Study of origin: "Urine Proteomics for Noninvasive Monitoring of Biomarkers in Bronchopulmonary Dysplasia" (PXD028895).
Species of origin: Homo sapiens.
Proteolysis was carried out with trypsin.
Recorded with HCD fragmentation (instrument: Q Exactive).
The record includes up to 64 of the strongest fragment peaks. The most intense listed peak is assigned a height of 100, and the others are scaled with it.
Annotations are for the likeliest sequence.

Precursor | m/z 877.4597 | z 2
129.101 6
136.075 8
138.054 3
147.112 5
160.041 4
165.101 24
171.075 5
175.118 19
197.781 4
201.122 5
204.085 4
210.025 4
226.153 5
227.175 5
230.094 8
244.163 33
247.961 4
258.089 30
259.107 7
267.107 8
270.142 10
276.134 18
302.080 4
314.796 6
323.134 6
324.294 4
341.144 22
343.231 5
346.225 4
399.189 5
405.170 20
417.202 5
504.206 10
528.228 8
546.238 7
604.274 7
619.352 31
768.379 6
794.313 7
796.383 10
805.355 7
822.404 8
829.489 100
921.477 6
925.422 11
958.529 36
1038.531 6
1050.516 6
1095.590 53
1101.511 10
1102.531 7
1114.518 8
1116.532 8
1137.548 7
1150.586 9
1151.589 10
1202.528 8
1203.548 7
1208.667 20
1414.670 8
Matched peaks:
| m/z | ion |
|---|---|
| 175.118 | y1+ |
| 619.352 | y5+ |
| 829.489 | y7+ |
| 958.529 | y8+ |
| 1095.590 | y9+ |
| 1208.667 | y10+ |
| 546.238 | b5+ |
| 796.383 | b7+ |
| 925.422 | b8+ |
| 171.075 | b2-H2O+ |
| 270.142 | b3-H2O+ |
| 399.189 | b4-H2O+ |
| 528.228 | b5-H2O+ |
| 201.122 | int(TV) |
| 267.107 | int(HE) |
Best match: STVEELHEPIPSLFR (high, 99%)
Elemental formula: C79H124N20O25; Explained intensity: 45%; From protein: Twisted gastrulation protein homolog 1 (TWSG1, Q9GZX9); Protein's organism: Homo sapiens; Measured neutral mass: 1752.905 Da